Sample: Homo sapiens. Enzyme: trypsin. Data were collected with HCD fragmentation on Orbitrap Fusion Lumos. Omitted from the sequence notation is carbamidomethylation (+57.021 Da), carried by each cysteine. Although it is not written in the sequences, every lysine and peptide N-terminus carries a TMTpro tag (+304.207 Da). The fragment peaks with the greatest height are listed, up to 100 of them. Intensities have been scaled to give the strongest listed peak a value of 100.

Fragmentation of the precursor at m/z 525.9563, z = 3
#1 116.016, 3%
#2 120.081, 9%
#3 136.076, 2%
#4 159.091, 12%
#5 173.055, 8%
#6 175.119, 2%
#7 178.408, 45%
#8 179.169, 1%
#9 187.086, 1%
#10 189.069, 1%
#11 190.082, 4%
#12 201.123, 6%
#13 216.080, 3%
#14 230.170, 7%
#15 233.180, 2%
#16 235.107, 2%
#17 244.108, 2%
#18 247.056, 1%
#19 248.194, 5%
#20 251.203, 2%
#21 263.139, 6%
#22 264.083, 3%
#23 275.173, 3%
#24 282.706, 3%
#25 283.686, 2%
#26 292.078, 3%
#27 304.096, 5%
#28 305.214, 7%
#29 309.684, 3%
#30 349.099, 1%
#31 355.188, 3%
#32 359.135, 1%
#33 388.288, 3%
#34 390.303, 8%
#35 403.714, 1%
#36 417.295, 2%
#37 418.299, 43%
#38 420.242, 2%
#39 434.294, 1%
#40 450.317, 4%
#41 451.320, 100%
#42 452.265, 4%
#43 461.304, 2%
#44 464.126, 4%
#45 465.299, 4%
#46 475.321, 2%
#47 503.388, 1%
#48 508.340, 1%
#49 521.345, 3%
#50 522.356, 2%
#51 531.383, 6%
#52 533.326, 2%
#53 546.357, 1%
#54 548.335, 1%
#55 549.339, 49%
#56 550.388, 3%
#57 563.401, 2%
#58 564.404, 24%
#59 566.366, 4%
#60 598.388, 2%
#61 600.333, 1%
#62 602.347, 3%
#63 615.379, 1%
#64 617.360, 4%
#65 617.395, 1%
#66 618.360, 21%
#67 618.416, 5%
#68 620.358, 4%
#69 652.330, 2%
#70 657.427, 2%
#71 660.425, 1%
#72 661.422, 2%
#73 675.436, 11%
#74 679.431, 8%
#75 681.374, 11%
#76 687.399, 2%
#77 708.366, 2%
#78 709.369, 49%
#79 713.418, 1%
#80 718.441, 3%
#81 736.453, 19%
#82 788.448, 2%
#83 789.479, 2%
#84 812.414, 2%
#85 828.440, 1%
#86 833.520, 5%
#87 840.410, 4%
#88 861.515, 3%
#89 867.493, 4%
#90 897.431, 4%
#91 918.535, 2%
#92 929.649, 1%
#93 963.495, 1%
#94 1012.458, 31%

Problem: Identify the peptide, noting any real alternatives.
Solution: LMCMGDIK
Reliability: 99%

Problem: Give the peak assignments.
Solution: int. GD 173.055, int. MG 189.069, int. MC-CO 264.083, y2++ 282.706, int. MC 292.078, int. MGD 304.096, cleaved tag 305.214, int. CMG 349.099, a1 390.303, b1 418.299, y1-NH3 434.294, y1 451.320, int. CMGD 464.126, a2 521.345, b2 549.339, y2 564.404, y3-H2O 661.422, y3 679.431, a3 681.374, b3 709.369, y4-H2O 718.441, y4 736.453, a4 812.414, b4 840.410, y5 867.493, b5 897.431, b6 1012.458

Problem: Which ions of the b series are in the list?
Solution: b1, b2, b3, b4, b5 and b6.

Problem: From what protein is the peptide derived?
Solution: E3 ubiquitin-protein ligase HECTD1 (HECTD1, Q9ULT8), residues 2273 to 2280.

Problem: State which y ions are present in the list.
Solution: y1, y2, y3, y4 and y5.

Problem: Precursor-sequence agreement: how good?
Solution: The calculated m/z equals 525.9566; accordingly, the error equals -0.6 ppm.